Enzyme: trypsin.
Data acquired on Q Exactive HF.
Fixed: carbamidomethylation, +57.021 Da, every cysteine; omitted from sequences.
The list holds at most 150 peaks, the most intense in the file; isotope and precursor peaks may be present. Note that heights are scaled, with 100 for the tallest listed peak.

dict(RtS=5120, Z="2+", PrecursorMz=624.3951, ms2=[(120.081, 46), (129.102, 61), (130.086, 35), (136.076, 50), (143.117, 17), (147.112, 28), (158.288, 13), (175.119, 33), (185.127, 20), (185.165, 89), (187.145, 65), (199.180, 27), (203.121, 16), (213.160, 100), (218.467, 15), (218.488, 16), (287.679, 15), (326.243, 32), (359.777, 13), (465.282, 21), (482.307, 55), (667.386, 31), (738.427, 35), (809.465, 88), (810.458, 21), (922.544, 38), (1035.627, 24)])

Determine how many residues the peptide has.
12 residues.

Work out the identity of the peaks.
| m/z | ion |
|---|---|
| 175.119 | y1 |
| 482.307 | y4 |
| 667.386 | y6 |
| 738.427 | y7 |
| 809.465 | y8 |
| 922.544 | y9 |
| 1035.627 | y10 |
| 213.160 | b2 |
| 326.243 | b3 |
| 465.282 | y4-NH3 |
| 185.165 | a2 |
| 185.127 | int IA |

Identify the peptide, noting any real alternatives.
LVLIAANAPPLR [firm]

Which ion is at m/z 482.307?
Assignment for m/z 482.307: y4, i.e. the last 4 residues (PPLR), charge 1+.

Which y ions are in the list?
y1, y4, y6, y7, y8, y9 and y10.

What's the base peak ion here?
You are looking at b2 at m/z 213.160, which corresponds to the first 2 residues (LV), charge 1+.

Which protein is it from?
Ribosomal protein eL8/eL30/eS12/Gadd45 domain-containing protein (KXV57_001214, A0A229XYU9), residues 43 to 54.